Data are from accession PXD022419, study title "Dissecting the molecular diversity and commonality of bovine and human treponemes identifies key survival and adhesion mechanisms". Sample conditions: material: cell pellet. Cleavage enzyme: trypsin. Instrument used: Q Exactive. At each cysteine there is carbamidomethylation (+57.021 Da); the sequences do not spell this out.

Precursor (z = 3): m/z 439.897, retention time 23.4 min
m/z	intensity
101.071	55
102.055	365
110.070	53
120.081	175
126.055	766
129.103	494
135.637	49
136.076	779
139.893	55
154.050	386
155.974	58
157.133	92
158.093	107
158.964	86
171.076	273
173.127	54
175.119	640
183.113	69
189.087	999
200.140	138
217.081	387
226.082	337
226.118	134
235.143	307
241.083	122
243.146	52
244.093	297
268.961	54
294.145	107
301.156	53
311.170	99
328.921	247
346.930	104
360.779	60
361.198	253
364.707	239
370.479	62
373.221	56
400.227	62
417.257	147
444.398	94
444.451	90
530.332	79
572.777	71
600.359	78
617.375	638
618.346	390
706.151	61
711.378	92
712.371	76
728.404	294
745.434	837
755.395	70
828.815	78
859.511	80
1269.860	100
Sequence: SEENIQSLNKR - firm, 99%
Modified residues: none; Chemical formula: C53H92N18O21; Intensity explained: 40%; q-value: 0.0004; Neutral mass: 1316.669 Da; Residues whose order the peaks leave open: S1-E2, E3-I5, S7-L8, N9-K10
Assigned peaks: 189.087 [a(2)], 745.434 [y(6)], 175.119 [y(1)], 617.375 [y(5)], 217.081 [b(2)], 102.055 [immonium E], 728.404 [y(6)-NH3], 364.707 [y(6)-NH3²⁺], 417.257 [y(3)], 158.093 [y(1)-NH3], 400.227 [y(3)-NH3], 373.221 [y(6)²⁺], 101.071 [immonium Q]